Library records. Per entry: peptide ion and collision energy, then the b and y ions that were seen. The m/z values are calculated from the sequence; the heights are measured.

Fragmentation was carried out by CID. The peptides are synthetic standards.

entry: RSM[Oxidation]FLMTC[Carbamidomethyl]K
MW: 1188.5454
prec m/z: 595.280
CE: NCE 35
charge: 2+
m/z | INTENSITY (%) | label
307.143 | 50 | y2
408.191 | 67 | y3
442.212 | 17 | b7++
538.244 | 33 | b4
539.232 | 33 | y4
651.328 | 50 | b5
652.316 | 33 | y5
782.369 | 100 | b6
883.416 | 83 | b7
1043.447 | 67 | b8

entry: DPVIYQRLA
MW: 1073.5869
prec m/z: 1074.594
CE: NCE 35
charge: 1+
m/z | INTENSITY (%) | label
862.515 | 1 | y7
872.462 | 3 | b7
959.567 | 100 | y8
985.547 | 4 | b8

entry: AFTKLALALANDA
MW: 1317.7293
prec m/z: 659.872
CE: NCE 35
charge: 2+
m/z | INTENSITY (%) | label
205.082 | 2 | y2
219.113 | 1 | b2
319.125 | 11 | y3
320.160 | 3 | b3
373.234 | 7 | b7++
390.162 | 34 | y4
448.255 | 2 | b4
465.295 | 3 | b9++
500.813 | 7 | b10++
503.246 | 51 | y5
550.819 | 9 | y11++
557.835 | 8 | b11++
561.340 | 8 | b5
574.283 | 42 | y6
615.348 | 29 | b12++
624.353 | 2 | y12++
632.377 | 37 | b6
687.367 | 25 | y7
745.461 | 61 | b7
758.404 | 7 | y8
816.498 | 78 | b8
871.488 | 3 | y9
929.582 | 100 | b9
999.583 | 3 | y10
1000.619 | 30 | b10
1100.631 | 5 | y11
1114.662 | 6 | b11